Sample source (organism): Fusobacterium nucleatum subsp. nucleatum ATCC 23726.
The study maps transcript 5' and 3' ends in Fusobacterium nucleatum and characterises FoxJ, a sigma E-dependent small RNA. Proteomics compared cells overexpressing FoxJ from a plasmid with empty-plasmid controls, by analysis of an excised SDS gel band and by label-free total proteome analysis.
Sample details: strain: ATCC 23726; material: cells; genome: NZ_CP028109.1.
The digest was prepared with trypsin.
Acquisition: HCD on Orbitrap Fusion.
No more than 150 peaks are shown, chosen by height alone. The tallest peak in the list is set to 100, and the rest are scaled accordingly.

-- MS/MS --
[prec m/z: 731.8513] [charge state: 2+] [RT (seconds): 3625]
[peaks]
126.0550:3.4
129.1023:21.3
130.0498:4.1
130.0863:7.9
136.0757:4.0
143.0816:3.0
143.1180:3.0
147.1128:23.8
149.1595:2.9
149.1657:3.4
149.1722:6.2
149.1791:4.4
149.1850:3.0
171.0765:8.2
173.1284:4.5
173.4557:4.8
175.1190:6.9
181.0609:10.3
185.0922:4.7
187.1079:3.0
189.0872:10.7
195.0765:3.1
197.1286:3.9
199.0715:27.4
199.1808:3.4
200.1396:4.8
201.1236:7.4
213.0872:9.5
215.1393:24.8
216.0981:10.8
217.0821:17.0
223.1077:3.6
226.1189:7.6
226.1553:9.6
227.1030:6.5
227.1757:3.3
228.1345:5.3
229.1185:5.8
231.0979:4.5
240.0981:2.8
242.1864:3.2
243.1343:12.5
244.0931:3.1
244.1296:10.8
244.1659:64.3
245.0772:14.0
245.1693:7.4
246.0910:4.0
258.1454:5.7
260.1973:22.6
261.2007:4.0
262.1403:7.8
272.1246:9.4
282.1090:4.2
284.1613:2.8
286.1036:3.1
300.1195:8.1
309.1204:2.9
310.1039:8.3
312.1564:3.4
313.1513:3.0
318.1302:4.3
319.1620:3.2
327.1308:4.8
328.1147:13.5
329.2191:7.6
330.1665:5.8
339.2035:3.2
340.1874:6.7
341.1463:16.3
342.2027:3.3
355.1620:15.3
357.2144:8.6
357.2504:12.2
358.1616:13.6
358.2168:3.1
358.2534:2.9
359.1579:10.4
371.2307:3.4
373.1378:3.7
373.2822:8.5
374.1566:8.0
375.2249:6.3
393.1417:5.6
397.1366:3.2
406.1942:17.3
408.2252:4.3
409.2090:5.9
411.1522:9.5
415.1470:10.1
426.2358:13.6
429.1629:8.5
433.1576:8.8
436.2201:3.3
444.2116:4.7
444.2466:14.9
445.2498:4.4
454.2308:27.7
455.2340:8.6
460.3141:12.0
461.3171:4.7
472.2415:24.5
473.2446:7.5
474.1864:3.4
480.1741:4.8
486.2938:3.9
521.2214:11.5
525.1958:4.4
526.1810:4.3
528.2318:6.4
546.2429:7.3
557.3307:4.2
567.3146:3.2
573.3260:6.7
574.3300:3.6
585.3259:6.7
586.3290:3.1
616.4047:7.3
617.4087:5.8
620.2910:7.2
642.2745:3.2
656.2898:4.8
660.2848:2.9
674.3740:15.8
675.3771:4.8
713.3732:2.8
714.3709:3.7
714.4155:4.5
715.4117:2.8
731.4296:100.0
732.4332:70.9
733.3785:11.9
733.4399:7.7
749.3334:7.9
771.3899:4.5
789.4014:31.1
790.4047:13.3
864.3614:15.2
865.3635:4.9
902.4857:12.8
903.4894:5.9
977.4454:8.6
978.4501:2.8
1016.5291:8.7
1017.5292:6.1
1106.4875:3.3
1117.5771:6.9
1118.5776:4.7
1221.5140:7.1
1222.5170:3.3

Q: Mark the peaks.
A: 244.1659 -> y2; 789.4014 -> y7; 199.0715 -> b2-18; 147.1128 -> y1; 129.1023 -> y1-18; 217.0821 -> b2; 674.3740 -> y6; 328.1147 -> b3-18; 790.4047 -> y7 isotope; 902.4857 -> y8; 357.2504 -> y3; 189.0872 -> a2; 226.1553 -> y2-18; 433.1576 -> internal DTSE; 1016.5291 -> y9; 429.1629 -> b4-18; 130.0863 -> y1-17; 245.1693 -> y2 isotope; 1117.5771 -> y10; 573.3260 -> y5; 340.1874 -> internal ELP; 1017.5292 -> y9 isotope; 903.4894 -> y8 isotope; 330.1665 -> internal IDT; 675.3771 -> y6 isotope; 656.2898 -> b6-18; 444.2116 -> internal TNID; 1118.5776 -> y10 isotope; 771.3899 -> y7-18; 318.1302 -> a3; 486.2938 -> y4; 574.3300 -> y5 isotope; 312.1564 -> internal IDT-18; 358.2534 -> y3 isotope

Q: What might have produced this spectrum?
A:
1. ESETNIDTSELPK 99%
Probably mixed in: LEDELDEVDSGDK [z=2] - 243.1343 -> b2; 262.1403 -> y2; 319.1620 -> y3; 358.1616 -> b3; 406.1942 -> y4; 521.2214 -> y5; 620.2910 -> y6; 749.3334 -> y7; 864.3614 -> y8; 977.4454 -> y9; 1106.4875 -> y10; 1221.5140 -> y11